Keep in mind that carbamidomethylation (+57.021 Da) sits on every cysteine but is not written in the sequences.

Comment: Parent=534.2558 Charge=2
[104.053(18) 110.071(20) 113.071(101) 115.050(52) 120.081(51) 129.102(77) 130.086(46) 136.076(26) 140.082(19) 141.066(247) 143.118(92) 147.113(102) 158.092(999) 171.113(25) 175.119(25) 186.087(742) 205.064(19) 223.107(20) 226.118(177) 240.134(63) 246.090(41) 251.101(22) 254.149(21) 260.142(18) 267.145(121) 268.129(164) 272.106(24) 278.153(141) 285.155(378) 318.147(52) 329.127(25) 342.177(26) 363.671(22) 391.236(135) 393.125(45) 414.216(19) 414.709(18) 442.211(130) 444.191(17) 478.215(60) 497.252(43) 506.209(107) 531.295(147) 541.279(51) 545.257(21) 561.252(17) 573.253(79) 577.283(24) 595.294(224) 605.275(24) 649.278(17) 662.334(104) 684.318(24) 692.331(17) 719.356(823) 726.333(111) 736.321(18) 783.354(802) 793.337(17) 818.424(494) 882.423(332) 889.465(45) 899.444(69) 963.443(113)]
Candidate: NAVGMGM[+15.9949]LMK
Chance of being right: 0.99
Could also be: -
Chemical formula: C43H78N12O13S3
Precursor mass error: -0.3 ppm
Explained intensity: 78%
Backbone bonds with an ion: 7 of 9
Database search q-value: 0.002
Measured neutral mass: 1066.497 Da
Specificity: one end was not made by the enzyme
Explained peaks: 104.053 [immonium M]; 129.102 [y1-H2O]; 130.086 [y1-NH3]; 143.118 [AV-CO internal]; 147.113 [y1]; 158.092 [a2]; 171.113 [AV internal]; 186.087 [b2]; 205.064 [GM[+15.9949] internal]; 246.090 [GMG internal]; 260.142 [y2-H2O]; 267.145 [b3-H2O]; 268.129 [b3-NH3]; 278.153 [y2]; 285.155 [b3]; 318.147 [GM[+15.9949]L internal]; 342.177 [b4]; 363.671 [y6(2+)]; 391.236 [y3]; 393.125 [GMGM[+15.9949] internal]; 531.295 [y5-CH4SO]; 595.294 [y5]; 662.334 [y6-CH4SO]; 719.356 [y7-CH4SO]; 726.333 [y6]; 783.354 [y7]; 818.424 [y8-CH4SO]; 882.423 [y8]; 889.465 [y9-CH4SO]

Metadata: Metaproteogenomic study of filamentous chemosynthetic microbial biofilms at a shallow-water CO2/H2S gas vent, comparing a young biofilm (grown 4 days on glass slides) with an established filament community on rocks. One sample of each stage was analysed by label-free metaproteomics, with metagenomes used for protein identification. Sample details: organism: microbial mat metagenome (Epsilon- and Gammaproteobacteria); material: filamentous microbial biofilm; setting: shallow-water marine gas vent, about 3 m depth; extract: total protein, Laemmli buffer and urea, in-gel trypsin digest; method: label-free nanoLC-MS/MS, C18, Q Exactive HF, data-dependent acquisition. The digesting enzyme was trypsin.